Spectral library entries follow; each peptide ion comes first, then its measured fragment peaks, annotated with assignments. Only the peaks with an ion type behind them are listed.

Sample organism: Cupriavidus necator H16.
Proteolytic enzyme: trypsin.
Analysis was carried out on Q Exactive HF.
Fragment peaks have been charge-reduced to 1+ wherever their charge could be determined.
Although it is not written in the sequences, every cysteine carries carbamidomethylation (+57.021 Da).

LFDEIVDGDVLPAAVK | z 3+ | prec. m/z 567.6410
120.0814 | 48 imm(F)
129.1018 | 21 y1-H2O
130.0863 | 10 y1-NH3
141.1026 | 19 internal PA-CO
145.0605 | 14 internal DG-CO
147.1129 | 22 y1
169.0977 | 30 internal PA
173.0553 | 18 internal DG
187.1092 | 13 internal VD-CO
215.1035 | 15 internal VD
233.1652 | 36 a2
240.1339 | 65 internal PAA
245.0777 | 34 internal DE
261.1612 | 16 b2
263.1048 | 11 internal FD
288.0832 | 20 internal DGD
317.2194 | 16 y3
339.2021 | 33 internal PAAV
358.1583 | 38 internal DEI
376.1844 | 20 b3
387.1514 | 12 internal VDGD
388.2544 | 18 y4
392.1480 | 15 internal FDE
485.3088 | 100 y5
505.2250 | 21 b4
598.3910 | 29 y6
Match confidence: confident